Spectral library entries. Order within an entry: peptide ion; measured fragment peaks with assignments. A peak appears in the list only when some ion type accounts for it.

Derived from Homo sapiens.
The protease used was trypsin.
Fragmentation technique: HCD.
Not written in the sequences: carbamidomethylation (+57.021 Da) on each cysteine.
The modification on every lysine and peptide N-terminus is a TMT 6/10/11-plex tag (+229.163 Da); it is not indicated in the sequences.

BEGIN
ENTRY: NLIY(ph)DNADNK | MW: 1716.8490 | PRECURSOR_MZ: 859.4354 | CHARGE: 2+
m/z       intensity label
=============================
136.076   135       imm. Y
230.170   999       tag ion
316.219   71        a1
344.214   369       b1
376.277   192       y1
429.303   138       a2
457.297   345       b2
490.319   467       y2
570.382   223       b3
605.349   76        y3
790.427   167       y5
813.415   68        b4
850.928   140       p-NH3^2
928.433   78        b5
1228.538  65        b8
END
Estimated confidence: confident, 99%

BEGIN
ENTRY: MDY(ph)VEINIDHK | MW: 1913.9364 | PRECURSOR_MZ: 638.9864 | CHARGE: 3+
m/z       intensity label
=============================
102.055   186       imm. E
110.072   430       imm. H
200.139   140       IN-CO internal
216.042   219       imm. Y(ph)
225.098   57        DH-CO internal
228.134   160       IN internal
229.118   101       VE internal
230.170   817       tag ion
253.093   104       DH internal
257.171   531       y2^2
305.679   80        y3-H2O^2
314.684   221       y3^2
333.215   48        a1
359.064   42        DY(ph) internal
361.210   129       b1
371.226   77        y4^2
376.275   999       y1
428.248   67        y5^2
476.237   517       b2
484.790   40        y6^2
513.334   995       y2
610.351   48        y3-H2O
628.361   501       y3
633.316   81        p-NH3^3
719.267   647       b3
741.445   116       y4
790.340   199       a4
818.335   503       b4
855.487   118       y5
919.383   132       a5
947.378   914       b5
1032.467  46        a6
1060.461  113       b6
1061.464  135       b6 iso1
1174.504  124       b7
1175.506  162       b7 iso1
END
Estimated confidence: confident, 99%

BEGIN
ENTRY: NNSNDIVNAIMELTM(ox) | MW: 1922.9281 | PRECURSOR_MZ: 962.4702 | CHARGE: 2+
m/z       intensity label
=============================
166.054   183       y1
230.170   172       tag ion
261.091   132       ME internal
267.101   469       y2
774.358   999       b5
887.442   658       b6
986.511   194       b7
1100.554  223       b8
1171.591  441       b9
END
Estimated confidence: confident, 98%

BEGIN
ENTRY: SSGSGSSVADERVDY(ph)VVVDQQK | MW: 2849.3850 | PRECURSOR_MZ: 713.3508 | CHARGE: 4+
m/z       intensity label
=============================
101.071   77        imm. Q
215.103   79        VD internal
216.042   193       imm. Y(ph)
230.170   338       tag ion
244.093   173       DQ internal
376.275   835       y1
486.323   59        y2-H2O
487.307   141       y2-NH3
500.246   70        DERV internal
504.334   616       y2
605.307   80        b5
615.366   311       y3-NH3
632.392   284       y3
675.328   134       b12^2
692.341   92        b6
724.862   108       b13^2
730.395   67        y4-NH3
747.419   450       y4
761.362   156       b7-H2O
773.369   92        b14-H2O^2
779.373   147       b7
782.375   702       b14^2
846.487   169       y5
878.443   78        b8
894.884   69        b15-H2O^2
903.891   999       b15^2
944.418   73        b16-H2O^2
949.479   63        b9
953.424   731       b16^2
1002.959  350       b17^2
1064.505  283       b10
END
Estimated confidence: confident, 99%

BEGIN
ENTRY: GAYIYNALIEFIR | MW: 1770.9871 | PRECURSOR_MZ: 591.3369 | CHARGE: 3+
m/z       intensity label
=============================
112.087   22        imm. R-NH3
120.081   101       imm. F
136.076   999       imm. Y
158.093   107       y1-NH3
175.119   235       y1
186.088   21        NA internal
199.181   50        LI-CO internal
215.139   18        IE-CO internal
227.176   13        LI internal
230.171   101       tag ion
233.165   73        FI-CO internal
243.134   63        IE internal
249.123   24        EF-CO internal
261.160   17        FI internal
271.177   88        y2-NH3
277.118   20        EF internal
278.114   132       YN internal
287.192   18        b1
288.203   25        y2
299.172   45        NAL internal
330.234   14        a2
358.229   162       b2
390.202   62        IEF internal
418.245   52        y3-NH3
435.272   142       y3
493.297   153       a3
521.293   688       b3
564.315   250       y4
606.382   136       a4
634.377   577       b4
677.399   337       y5
769.445   19        a5
790.483   157       y6
797.440   254       b5
861.518   62        y7
883.488   17        a6
911.482   83        b6
975.560   69        y8
982.518   64        b7
END
Estimated confidence: confident, 99%